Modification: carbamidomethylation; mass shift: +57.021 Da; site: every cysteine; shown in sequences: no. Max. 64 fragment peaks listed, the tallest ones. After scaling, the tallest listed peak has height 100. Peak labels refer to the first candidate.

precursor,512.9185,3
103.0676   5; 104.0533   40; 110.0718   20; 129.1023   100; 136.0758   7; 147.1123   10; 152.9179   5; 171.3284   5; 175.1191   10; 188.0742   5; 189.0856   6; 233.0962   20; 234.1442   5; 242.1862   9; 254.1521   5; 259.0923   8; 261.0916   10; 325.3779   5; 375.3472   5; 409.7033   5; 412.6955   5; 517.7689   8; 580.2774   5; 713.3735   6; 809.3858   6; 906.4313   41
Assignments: y1-H2O (129.10), y9 (906.43), M immonium (104.05), a2 (233.10), y1 (147.11), b2 (261.09), int IK (242.19), y10++ (517.77), int EE (259.09), y8 (809.39), y5 (580.28), y2 (234.14)
Candidate: MEEIKPASASCVSK (0.99)
Modifications: only the fixed ones
Chemical formula: C63H109N17O23S2
Calculated monoisotopic mass: 1535.7324 Da
Error: +0.8 ppm
Intensity explained: 74%
Protein: FYVE, RhoGEF and PH domain-containing protein 4 (FGD4, Q96M96)
Position in protein: 1-14
Taxon: Homo sapiens
Measured neutral mass: 1535.734 Da
Residues the ladder does not order: M1-E2, E3-I4, A7-A9, S10-V12

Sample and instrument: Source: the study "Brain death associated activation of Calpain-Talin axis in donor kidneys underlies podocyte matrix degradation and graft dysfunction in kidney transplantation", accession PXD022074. This one is from Homo sapiens. Sample details: run type: fraction series; material: kidney cortex biopsy, pooled; fraction: gel slice 07. Proteolysis was carried out with trypsin. What were the spectra measured on? Q Exactive HF.